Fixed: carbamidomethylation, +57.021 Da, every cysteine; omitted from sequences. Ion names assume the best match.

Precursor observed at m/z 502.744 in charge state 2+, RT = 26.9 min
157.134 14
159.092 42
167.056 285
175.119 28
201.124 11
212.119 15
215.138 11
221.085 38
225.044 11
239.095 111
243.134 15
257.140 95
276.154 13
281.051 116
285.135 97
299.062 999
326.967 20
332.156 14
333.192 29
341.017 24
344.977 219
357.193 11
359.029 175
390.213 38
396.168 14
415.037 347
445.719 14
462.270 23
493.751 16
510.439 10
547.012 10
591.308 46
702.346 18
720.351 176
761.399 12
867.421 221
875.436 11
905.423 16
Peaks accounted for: 867.421 [y7], 720.351 [y6], 285.135 [b2], 257.140 [a2], 591.308 [y5], 175.119 [y1], 462.270 [y4], 702.346 [y6-H2O], 396.168 [b3-H2O], 332.156 [y3-NH3]
Putative IDs:
  HFEELSSR [very high]
Chemical formula: C43H65N13O15 | Explained intensity: 22% | Bonds covered: 5 of 7 | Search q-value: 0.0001 | Protein's organism: Aquifex aeolicus | Precursor neutral mass: 1003.473 Da | Residues whose order the peaks leave open: L5-S7

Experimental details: The sample under study is from Aquifex aeolicus. Enzymatic digestion was performed using trypsin. Data were collected with HCD fragmentation on Q Exactive.